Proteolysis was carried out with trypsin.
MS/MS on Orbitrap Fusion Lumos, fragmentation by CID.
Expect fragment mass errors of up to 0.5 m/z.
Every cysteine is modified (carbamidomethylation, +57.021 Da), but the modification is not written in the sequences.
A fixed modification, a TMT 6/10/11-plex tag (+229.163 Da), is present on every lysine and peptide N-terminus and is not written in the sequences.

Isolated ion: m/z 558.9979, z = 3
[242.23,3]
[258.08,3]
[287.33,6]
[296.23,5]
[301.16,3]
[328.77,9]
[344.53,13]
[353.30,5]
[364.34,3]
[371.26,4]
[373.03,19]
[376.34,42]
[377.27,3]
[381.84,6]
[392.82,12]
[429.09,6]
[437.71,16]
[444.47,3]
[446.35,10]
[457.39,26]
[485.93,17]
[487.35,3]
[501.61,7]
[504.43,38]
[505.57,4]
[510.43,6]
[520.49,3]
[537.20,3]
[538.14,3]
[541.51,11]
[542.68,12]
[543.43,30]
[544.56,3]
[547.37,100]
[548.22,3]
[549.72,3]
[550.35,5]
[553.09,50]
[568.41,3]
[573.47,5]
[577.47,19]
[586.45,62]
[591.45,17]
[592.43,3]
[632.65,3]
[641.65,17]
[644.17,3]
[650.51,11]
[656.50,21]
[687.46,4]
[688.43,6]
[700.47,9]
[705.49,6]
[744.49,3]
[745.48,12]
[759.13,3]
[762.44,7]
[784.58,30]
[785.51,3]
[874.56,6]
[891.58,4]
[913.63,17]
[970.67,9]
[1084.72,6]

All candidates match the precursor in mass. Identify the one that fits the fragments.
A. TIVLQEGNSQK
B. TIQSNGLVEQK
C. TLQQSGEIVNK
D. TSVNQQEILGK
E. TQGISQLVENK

A. The counts of b and y ions that match are 18 for A, 3 for B, 3 for C, 2 for D and 1 for E.

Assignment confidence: very high, 99%
Fragment matches: 376.34 is y1 +K | 504.43 is y2 +Q | 591.45 is y3 +S | 296.23 is y3^2 | 705.49 is y4 +N | 353.30 is y4^2 | 762.44 is y5 +G | 381.84 is y5^2 | 891.58 is y6 +E | 446.35 is y6^2 | 510.43 is y7^2 +Q | 444.47 is b2 +TI | 543.43 is b3 +V | 656.50 is b4 +L | 328.77 is b4^2 | 784.58 is b5 +Q | 392.82 is b5^2 | 913.63 is b6 +E | 457.39 is b6^2 | 970.67 is b7 +G | 485.93 is b7^2 | 1084.72 is b8 +N | 542.68 is b8^2 | 586.45 is b9^2 +S | 650.51 is b10^2 +Q | 487.35 is y2-17 | 573.47 is y3-18 | 687.46 is y4-18 | 688.43 is y4-17 | 744.49 is y5-18 | 745.48 is y5-17 | 373.03 is y5-18^2 | 577.47 is b9-18^2 | 641.65 is b10-18^2 | 553.09 is prec-18^3 | 377.27 is y1 isotope | 505.57 is y2 isotope | 544.56 is b3 isotope | 592.43 is y3 isotope | 785.51 is b5 isotope